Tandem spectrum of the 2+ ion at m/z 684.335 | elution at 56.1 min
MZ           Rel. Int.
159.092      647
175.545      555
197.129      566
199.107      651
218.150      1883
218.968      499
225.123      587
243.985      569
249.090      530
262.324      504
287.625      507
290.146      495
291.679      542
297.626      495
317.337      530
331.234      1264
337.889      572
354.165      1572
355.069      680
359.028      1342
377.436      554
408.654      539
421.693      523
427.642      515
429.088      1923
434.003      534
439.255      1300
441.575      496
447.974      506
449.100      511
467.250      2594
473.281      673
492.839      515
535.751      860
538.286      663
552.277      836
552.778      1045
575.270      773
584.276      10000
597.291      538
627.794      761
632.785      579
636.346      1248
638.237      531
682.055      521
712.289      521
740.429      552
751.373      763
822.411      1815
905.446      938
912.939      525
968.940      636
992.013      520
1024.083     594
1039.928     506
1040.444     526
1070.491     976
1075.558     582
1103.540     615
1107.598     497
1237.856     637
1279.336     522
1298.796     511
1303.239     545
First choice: LSPTM(+15.99)ADYGQLR (99%)
Formula: C58H94N16O20S
Calculated monoisotopic mass: 1366.6551 Da
Share of listed intensity explained: 36%
Bond coverage: 7 of 11
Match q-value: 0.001
Precursor neutral mass: 1366.655 Da
Fragment assignments: 473.28 y4 | 636.35 y5 | 751.37 y6 | 822.41 y7 | 1070.49 y9 | 535.75 y9(2+) | 584.28 y10(2+) | 627.79 y11(2+) | 905.45 y8-64 | 552.28 y10-64(2+) | 575.27 y10-18(2+) | 552.78 y10-64(2+) isotope

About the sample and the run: The sample material stems from Chlamydomonas reinhardtii. Proteins were digested with trypsin. These spectra were measured on Orbitrap Fusion.